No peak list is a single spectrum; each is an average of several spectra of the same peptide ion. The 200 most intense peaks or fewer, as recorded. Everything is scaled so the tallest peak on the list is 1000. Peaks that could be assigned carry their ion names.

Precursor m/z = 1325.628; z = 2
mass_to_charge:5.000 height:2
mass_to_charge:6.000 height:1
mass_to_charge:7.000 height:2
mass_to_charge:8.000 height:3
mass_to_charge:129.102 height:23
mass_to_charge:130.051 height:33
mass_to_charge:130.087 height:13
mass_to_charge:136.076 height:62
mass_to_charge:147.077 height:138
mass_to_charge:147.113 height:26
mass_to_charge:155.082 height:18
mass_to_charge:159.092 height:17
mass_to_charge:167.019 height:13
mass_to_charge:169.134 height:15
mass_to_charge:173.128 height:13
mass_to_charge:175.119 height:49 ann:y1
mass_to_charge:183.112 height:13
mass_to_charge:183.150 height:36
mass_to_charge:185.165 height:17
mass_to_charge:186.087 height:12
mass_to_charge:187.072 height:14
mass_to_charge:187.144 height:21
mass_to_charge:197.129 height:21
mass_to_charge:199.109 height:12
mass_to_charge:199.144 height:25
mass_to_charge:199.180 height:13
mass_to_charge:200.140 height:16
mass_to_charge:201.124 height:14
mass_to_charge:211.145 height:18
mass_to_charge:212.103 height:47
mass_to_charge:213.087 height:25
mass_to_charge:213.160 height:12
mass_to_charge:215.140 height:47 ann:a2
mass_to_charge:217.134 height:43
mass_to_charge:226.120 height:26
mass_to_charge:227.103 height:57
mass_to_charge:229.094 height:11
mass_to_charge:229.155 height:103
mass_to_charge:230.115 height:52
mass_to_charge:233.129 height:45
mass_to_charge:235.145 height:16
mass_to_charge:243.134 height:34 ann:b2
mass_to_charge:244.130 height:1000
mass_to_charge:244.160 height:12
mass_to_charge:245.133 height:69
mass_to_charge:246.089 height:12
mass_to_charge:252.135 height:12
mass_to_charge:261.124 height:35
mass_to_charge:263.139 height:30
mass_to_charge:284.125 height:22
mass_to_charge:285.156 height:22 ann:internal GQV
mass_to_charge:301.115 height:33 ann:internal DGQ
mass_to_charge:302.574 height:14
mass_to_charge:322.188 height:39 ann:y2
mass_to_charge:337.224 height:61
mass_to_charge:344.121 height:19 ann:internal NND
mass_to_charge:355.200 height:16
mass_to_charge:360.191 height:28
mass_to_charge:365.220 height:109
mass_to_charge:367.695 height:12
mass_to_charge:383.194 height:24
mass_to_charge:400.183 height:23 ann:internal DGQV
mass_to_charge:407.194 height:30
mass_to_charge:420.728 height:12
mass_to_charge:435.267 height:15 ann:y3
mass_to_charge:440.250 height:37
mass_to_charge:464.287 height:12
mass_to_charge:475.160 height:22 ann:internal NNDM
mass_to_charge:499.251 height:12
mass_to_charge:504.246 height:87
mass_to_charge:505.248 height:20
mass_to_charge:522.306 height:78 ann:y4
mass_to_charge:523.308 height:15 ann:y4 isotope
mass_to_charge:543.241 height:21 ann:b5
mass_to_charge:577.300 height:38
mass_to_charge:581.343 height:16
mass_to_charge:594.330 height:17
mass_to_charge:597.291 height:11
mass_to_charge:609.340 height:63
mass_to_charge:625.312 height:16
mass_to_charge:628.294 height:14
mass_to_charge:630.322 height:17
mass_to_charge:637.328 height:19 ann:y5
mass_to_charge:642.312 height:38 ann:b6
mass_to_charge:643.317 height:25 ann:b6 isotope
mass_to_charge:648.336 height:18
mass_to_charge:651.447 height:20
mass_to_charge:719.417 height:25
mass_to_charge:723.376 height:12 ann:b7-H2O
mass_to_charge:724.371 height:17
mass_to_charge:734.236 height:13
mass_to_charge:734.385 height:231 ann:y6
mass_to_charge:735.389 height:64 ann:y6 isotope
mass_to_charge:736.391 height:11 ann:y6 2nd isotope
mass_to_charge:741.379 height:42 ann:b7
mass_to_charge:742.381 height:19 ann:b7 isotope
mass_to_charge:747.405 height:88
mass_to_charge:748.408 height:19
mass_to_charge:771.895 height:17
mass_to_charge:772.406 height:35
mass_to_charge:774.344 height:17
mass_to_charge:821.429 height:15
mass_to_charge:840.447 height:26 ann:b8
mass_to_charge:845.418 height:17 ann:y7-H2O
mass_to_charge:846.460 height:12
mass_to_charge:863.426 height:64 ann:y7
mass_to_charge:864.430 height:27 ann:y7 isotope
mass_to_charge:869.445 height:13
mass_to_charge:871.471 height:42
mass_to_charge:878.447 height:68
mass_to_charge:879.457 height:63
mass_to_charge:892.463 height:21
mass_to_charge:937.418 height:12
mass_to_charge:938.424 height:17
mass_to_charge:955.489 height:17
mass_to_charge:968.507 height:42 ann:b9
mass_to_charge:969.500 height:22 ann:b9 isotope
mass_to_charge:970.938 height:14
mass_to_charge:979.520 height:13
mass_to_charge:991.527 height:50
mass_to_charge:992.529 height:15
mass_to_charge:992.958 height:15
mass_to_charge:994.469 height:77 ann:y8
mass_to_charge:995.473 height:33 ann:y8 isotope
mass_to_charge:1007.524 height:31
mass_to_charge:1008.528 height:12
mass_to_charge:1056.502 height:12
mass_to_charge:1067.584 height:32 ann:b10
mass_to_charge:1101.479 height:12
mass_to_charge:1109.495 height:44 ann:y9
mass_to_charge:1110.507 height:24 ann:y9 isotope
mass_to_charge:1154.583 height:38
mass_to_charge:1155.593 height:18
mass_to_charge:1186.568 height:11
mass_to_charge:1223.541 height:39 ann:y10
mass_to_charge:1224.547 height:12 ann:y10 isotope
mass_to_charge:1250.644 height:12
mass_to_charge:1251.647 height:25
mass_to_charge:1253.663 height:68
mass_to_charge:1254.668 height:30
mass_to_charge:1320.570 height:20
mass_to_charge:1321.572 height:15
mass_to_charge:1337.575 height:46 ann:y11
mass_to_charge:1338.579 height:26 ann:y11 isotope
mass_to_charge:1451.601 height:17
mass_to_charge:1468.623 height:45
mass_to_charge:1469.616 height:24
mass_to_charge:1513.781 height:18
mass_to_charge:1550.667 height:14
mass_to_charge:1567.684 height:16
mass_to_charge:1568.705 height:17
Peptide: LEDGQVVVQVVM[+15.9949]NNDMEPDSIFR
Assignment confidence: confident
Not ruled out: none found
PTMs: oxidation on M12
Matched intensity: 26%

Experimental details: The sample was obtained from Escherichia coli. The fragments were produced by HCD.